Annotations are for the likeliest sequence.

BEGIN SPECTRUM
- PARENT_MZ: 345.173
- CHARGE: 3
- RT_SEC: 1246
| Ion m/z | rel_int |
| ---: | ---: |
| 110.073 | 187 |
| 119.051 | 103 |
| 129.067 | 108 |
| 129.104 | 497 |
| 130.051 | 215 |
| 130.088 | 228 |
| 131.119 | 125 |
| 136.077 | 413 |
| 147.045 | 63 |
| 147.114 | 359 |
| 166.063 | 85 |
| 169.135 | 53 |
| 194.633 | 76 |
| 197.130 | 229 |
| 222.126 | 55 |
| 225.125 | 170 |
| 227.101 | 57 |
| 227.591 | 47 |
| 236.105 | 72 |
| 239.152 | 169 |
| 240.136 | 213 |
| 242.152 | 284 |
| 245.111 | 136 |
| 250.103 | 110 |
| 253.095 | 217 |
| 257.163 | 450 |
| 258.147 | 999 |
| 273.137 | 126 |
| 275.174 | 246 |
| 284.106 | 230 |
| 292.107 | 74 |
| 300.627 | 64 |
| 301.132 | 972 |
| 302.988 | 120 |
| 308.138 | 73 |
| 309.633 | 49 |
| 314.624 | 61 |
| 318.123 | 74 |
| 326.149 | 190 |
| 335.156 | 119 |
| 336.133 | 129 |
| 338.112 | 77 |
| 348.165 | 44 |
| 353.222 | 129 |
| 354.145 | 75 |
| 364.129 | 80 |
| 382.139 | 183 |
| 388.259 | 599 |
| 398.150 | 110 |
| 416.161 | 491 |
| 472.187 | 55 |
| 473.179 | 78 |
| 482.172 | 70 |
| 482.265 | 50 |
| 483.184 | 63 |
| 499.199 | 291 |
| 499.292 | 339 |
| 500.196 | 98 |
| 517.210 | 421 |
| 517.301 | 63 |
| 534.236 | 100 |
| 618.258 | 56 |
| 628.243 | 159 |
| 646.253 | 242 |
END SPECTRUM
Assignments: 147.114 -> y1 +K, 275.174 -> y2 +Q, 388.259 -> y3 +L, 194.633 -> y3^2, 517.301 -> y4 +E, 301.132 -> b2 +YH, 416.161 -> b3 +D, 517.210 -> b4 +T, 646.253 -> b5 +E, 129.104 -> y1-H2O, 130.088 -> y1-NH3, 257.163 -> y2-H2O, 258.147 -> y2-NH3, 499.292 -> y4-H2O, 398.150 -> b3-H2O, 499.199 -> b4-H2O, 250.103 -> b4-H2O^2, 628.243 -> b5-H2O, 314.624 -> b5-H2O^2, 273.137 -> a2, 618.258 -> a5, 242.152 -> int. LQ, 253.095 -> int. HD, 336.133 -> int. HDT-H2O, 354.145 -> int. HDT, 483.184 -> int. HDTE, 110.073 -> immonium H, 136.077 -> immonium Y
Peptide call: YHDTELQK 0.99
Modified residues: none
Formula: C45H68N12O16
Monoisotopic mass: 1032.4876 Da
Share of listed intensity explained: 68%
Bonds covered: 6 of 7
Protein: Protein Aster-B (GRAMD1B, Q3KR37)

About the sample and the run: Organism(s): Homo sapiens. Proteolytic enzyme: trypsin. The fragmentation method was HCD.